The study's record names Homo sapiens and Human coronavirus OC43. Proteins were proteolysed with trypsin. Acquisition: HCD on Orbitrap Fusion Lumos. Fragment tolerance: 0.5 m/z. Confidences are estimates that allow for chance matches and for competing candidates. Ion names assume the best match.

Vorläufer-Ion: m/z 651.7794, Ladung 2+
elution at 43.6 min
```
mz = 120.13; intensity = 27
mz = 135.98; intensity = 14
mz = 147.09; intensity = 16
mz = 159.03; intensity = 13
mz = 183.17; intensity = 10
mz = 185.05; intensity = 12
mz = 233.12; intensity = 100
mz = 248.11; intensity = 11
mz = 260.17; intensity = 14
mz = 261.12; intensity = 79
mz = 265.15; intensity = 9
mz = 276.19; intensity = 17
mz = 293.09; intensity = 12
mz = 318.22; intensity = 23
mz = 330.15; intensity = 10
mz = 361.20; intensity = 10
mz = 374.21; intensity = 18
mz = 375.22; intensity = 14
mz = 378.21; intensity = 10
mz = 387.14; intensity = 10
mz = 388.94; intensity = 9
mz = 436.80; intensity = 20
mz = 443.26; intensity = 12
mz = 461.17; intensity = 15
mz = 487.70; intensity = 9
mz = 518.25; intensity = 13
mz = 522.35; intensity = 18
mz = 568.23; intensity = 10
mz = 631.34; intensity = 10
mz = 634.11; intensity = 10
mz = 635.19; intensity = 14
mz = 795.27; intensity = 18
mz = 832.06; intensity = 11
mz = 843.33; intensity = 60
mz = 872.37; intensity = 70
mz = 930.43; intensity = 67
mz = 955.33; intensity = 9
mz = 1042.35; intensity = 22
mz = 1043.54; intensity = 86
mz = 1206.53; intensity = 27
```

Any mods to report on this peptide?
Yes, specifically carbamidomethylation on C4 and carbamidomethylation on C5.

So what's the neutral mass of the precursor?
Evaluating 2 × (m/z − 1.00728) gives 1301.544 Da.

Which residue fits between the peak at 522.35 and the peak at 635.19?
Here the gap is 112.84, a match for leucine or isoleucine (L/I) with its residue mass of 113.08.

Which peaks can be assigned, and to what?
120.13 = F immonium, 147.09 = y1, 233.12 = a2, 260.17 = y2, 261.12 = b2, 318.22 = y5^2, 330.15 = b3-H2O, 522.35 = y4, 635.19 = y5, 795.27 = y6, 955.33 = y7, 1042.35 = y8, 1043.54 = b8

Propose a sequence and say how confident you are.
EMSC(cam)C(cam)LFDLK [0.99]

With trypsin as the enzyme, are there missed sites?
It has none.

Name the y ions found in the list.
y1, y2, y4, y5, y6, y7 and y8.

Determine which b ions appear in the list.
b2 and b8.